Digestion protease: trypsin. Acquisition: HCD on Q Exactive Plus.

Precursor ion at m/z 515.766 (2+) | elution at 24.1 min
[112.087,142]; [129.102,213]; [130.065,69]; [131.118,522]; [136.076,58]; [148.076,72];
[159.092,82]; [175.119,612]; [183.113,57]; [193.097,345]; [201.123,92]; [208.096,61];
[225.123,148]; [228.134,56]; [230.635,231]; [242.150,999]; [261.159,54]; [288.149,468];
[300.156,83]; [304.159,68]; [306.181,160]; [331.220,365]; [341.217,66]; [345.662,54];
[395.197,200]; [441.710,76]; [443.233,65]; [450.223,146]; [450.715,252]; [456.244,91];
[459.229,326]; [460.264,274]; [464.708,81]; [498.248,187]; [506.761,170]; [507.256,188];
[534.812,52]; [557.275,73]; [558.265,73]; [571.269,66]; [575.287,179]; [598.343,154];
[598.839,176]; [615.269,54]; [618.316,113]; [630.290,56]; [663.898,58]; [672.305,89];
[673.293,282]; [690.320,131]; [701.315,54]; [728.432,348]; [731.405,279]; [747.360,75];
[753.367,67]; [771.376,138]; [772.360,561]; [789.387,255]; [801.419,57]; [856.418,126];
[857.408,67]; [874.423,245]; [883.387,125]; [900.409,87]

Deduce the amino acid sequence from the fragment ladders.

Precursor neutral mass is 1029.517 Da (m/z 515.766, charge state 2+).

y series from the C-terminal end, starting value H2O + H+ (19.018):
y1 175.119: +156.101 = R
y2 331.220: +156.101 = R
y3 460.264: +129.044 = E
y4 575.287: +115.023 = D
y5 690.320: +115.033 = D
y6 789.387: +99.067 = V
Beyond the last y ion, up to the whole peptide (MH+): 241.14 = a mass that would fit L/I + Q

Here is the b series, read from the N-terminus and starting from a proton (1.007):
b2 242.150: +241.143 = a mass that would fit L/I + Q
b3 341.217: +99.067 = V
b4 456.244: +115.027 = D
b5 571.269: +115.025 = D
b7 856.418: +285.149 = a mass that would fit E + R, or V + W
Taking water and the last b ion from MH+ leaves 156.10 = R

Together the steps give [gap 241.143]VDDERR, with each open stretch written as its mass.

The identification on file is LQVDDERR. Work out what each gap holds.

LQ accounts for the 241.143 gap (calc. 241.143).
The whole peptide comes to 1029.520 Da, against 1029.517 measured.

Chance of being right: 99%
Annotated peaks: [(112.09, "imm R-NH3"), (175.12, "y1"), (225.12, "b2-NH3"), (228.13, "int(QV)"), (242.15, "b2"), (288.15, "y4++"), (331.22, "y2"), (341.22, "b3"), (345.66, "y5++"), (395.20, "y6++"), (443.23, "y3-NH3"), (450.22, "y7-H2O++"), (450.72, "y7-NH3++"), (456.24, "b4"), (459.23, "y7++"), (460.26, "y3"), (506.76, "precursor-H2O++"), (507.26, "precursor-NH3++"), (557.28, "y4-H2O"), (558.27, "y4-NH3"), (571.27, "b5"), (575.29, "y4"), (672.31, "y5-H2O"), (673.29, "y5-NH3"), (690.32, "y5"), (771.38, "y6-H2O"), (772.36, "y6-NH3"), (789.39, "y6"), (856.42, "b7"), (900.41, "y7-NH3")]